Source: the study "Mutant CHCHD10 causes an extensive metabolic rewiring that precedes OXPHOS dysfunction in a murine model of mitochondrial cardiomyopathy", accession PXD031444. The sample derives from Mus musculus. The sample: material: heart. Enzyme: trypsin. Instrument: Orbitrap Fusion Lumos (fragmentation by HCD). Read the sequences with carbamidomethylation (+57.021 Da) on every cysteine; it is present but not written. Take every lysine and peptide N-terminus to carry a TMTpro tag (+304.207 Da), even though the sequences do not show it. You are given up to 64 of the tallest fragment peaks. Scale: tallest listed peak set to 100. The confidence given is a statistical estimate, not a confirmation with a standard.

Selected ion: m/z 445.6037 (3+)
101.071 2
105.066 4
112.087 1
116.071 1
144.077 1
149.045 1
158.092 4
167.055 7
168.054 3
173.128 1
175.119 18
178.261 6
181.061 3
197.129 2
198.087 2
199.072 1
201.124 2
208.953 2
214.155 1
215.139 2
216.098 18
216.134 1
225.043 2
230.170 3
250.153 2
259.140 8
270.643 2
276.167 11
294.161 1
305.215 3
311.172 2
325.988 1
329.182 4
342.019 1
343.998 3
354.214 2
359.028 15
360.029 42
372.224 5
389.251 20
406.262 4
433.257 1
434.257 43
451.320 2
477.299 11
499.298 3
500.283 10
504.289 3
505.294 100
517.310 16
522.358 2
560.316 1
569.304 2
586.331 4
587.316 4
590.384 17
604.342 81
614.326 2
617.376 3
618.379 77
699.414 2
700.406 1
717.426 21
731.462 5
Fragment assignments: y1 +R 175.119, y2 +T 276.167, y3 +L 389.251, y4 +Q 517.310, y5 +S 604.342, y6 +I 717.426, b1 +E 434.257, b2 +A 505.294, b3 +L 618.379, b4 +I 731.462, y1-NH3 158.092, y2-NH3 259.140, y3-NH3 372.224, y4-H2O 499.298, y4-NH3 500.283, y4-H2O^2+ 250.153, y5-H2O 586.331, y5-NH3 587.316, y5-NH3^2+ 294.161, y6-H2O 699.414, y6-NH3 700.406, a1 406.262, a2 477.299, a3 590.384, IS-CO internal 173.128, LT-H2O internal 197.129, SQ-H2O internal 198.087, IS internal 201.124, LT internal 215.139, SQ internal 216.098, ISQ-H2O internal 311.172, ISQ internal 329.182, immonium Q 101.071, immonium R-NH3 112.087, cleaved tag 305.215
Top hit: EALISQLTR - 0.99
Mods: only the fixed ones
Chemical formula: C52[13C]7H104N14[15N]2O18
Precursor mass error: +0.2 ppm
Intensity explained: 81%
Bonds covered: 8 of 8
Observed mass: 1333.789 Da
Order not shown by the fragments: none